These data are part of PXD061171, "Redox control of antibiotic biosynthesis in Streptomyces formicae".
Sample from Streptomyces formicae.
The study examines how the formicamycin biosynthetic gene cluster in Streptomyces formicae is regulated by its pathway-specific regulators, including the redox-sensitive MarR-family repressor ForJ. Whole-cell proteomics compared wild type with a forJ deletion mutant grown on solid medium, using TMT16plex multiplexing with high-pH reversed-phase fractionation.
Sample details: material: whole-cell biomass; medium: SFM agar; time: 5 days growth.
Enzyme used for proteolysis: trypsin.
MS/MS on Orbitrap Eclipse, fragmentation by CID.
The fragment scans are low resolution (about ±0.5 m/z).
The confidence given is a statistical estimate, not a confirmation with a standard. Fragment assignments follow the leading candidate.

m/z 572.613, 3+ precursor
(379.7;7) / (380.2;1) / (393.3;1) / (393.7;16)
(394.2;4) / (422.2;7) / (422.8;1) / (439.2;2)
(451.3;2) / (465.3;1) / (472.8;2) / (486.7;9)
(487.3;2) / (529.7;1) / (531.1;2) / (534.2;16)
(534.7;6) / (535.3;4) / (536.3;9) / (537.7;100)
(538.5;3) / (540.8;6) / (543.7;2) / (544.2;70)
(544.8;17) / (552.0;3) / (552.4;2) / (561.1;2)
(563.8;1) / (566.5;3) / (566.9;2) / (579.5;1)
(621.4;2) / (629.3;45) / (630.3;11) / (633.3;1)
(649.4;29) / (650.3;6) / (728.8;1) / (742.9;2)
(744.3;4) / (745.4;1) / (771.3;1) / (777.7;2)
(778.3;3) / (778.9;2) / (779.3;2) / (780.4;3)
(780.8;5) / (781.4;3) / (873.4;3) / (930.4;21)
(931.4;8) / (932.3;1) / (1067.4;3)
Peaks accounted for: 629.3 (y5) | 744.3 (y6) | 873.4 (y7) | 930.4 (y8) | 1067.4 (y9) | 534.2 (y9++) | 536.3 (b2) | 649.4 (b3) | 393.7 (b4++) | 422.2 (b5++) | 486.7 (b6++) | 544.2 (b7++) | 621.4 (a3) | 630.3 (y5 isotope) | 650.3 (b3 isotope) | 745.4 (y6 isotope) | 931.4 (y8 isotope)
Peptide call: [TMTpro]-C[Carbamidomethyl]ALHGEDPNWGR
Confidence: leaning, 80%
Runners-up: [TMTpro]-C[Carbamidomethyl]AIHGEDPNWGR (doubtful, 20%)
Observed mass: 1714.817 Da